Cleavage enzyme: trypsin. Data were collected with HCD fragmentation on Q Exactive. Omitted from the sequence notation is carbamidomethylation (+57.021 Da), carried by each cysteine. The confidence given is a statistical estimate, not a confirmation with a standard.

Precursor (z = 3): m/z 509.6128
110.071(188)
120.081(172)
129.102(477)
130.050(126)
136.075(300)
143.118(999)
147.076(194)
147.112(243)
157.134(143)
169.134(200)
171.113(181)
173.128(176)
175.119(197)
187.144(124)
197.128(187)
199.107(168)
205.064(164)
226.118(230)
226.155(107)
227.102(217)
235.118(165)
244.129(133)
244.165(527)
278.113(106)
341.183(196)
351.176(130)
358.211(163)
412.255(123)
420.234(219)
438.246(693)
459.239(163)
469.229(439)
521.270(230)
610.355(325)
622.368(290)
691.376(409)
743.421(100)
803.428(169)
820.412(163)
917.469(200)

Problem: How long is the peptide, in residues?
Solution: It contains 14 residues.

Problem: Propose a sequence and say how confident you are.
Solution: GIDKPVPEGLYNPK
Confidence in the match: 99%

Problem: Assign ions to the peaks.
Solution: 147.11: y1+, 244.17: y2+, 358.21: y3+, 521.27: y4+, 691.38: y6+, 820.41: y7+, 917.47: y8+, 459.24: y8++, 171.11: b2+, 610.36: b6+, 129.10: y1-H2O+, 226.16: y2-H2O+, 341.18: y3-NH3+, 199.11: b4-NH3++, 143.12: a2+, 169.13: internal PV-CO, 197.13: internal PV, 227.10: internal PE, 244.13: internal DK, 278.11: internal YN, 136.08: Y immonium

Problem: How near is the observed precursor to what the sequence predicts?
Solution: A theoretical m/z of 509.6120 puts the error at +1.7 ppm.

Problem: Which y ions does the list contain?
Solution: y1, y2, y3, y4, y6, y7 and y8.